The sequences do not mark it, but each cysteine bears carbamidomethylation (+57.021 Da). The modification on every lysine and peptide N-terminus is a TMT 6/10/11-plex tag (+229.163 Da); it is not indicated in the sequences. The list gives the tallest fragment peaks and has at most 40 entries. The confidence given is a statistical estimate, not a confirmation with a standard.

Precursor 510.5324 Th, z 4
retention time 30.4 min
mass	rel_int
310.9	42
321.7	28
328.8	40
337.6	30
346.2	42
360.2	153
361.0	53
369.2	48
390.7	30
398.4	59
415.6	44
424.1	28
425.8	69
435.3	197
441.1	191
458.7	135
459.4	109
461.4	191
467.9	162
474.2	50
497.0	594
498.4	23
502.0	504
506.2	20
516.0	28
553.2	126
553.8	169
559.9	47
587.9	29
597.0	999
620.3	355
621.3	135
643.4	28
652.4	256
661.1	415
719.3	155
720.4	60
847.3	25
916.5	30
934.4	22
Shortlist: {"FENVQSLAAAHHEK": "99%"}
Elemental formula: C85[13C]8H145N23[15N]2O26; Monoisotopic mass: 2038.1002 Da; Explained intensity: 70%; Backbone bonds with an ion: 9 of 13; Protein: Spectrin alpha chain, erythrocytic 1 (Spta1, P08032); Position in protein: 1693-1706; Organism: Mus musculus; Residues whose order the peaks leave open: F1-E2, A10-H11, H12-K14
Identified fragments: 321.7: y3++; 360.2: b4++; 425.8: y5++; 435.3: y10-H2O+++ or y10-NH3+++; 441.1: y10+++; 461.4: y6++; 467.9: b6++ or y11-H2O+++; 497.0: y7++; 506.2: b2+; 553.8: y8++; 559.9: b8++; 597.0: y9++; 620.3: b3+; 621.3: b3+ iso1; 661.1: y10++; 719.3: b4+; 720.4: b4+ iso1; 847.3: b5+; 916.5: b6-H2O+; 934.4: b6+

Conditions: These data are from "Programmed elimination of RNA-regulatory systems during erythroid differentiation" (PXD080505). Species in the dataset: Homo sapiens and Mus musculus. Recorded for this sample: material: sorted blood reticulocytes; method: TMT multiplexed, SPS-MS3 with FAIMS; fraction: BPRP fraction 08. Protease used: trypsin. How were the ions fragmented? By CID. Low-resolution MS/MS; allow 0.5 m/z on fragment masses.